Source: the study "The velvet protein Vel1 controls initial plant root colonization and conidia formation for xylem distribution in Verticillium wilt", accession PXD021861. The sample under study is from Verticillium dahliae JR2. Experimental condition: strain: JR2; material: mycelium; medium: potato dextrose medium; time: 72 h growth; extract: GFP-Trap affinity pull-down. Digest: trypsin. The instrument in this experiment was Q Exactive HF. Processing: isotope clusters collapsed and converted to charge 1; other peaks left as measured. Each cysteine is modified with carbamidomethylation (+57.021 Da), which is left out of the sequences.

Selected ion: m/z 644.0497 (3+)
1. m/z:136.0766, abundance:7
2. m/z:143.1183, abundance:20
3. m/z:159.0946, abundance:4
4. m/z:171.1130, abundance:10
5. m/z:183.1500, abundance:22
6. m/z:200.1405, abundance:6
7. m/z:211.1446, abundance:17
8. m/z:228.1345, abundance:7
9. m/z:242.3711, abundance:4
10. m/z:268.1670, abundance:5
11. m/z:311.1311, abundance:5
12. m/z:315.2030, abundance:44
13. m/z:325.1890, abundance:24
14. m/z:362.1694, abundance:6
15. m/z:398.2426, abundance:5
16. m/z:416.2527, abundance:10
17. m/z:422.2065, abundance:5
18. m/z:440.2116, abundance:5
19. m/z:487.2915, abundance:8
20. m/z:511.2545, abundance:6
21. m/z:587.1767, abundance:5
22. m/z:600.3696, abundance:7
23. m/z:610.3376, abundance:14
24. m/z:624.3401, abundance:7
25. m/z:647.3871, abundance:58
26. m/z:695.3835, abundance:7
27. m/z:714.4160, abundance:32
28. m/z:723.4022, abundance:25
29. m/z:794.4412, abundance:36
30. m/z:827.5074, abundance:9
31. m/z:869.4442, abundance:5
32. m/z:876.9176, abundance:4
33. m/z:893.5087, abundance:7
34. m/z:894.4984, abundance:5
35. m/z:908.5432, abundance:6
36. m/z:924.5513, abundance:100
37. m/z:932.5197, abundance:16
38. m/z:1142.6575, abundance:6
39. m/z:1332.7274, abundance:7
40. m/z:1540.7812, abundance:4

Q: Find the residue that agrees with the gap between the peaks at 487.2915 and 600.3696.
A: The two peaks differ by 113.0781; this matches leucine or isoleucine (L/I), residue mass 113.0841.

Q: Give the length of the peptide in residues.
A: Peptide length = 20 residues.

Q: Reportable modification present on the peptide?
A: No, none.

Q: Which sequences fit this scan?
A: AVGPDAVLAVLPLNLATPAK
Conf.: firm
Not ruled out: none found

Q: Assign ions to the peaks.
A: [(143.12, "a2"), (171.11, "b2"), (183.15, "int(LP-CO)"), (200.14, "a3"), (211.14, "int(LP)"), (228.13, "b3"), (315.20, "y3"), (325.19, "b4"), (398.24, "y4-H2O"), (416.25, "y4"), (422.21, "b5-H2O"), (440.21, "b5"), (487.29, "y5"), (511.25, "b6"), (600.37, "y6"), (714.42, "y7"), (723.40, "b8"), (794.44, "b9"), (827.51, "y8"), (893.51, "b10"), (924.55, "y9")]

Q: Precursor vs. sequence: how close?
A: Calculated m/z: 644.0506; error: -1.4 ppm.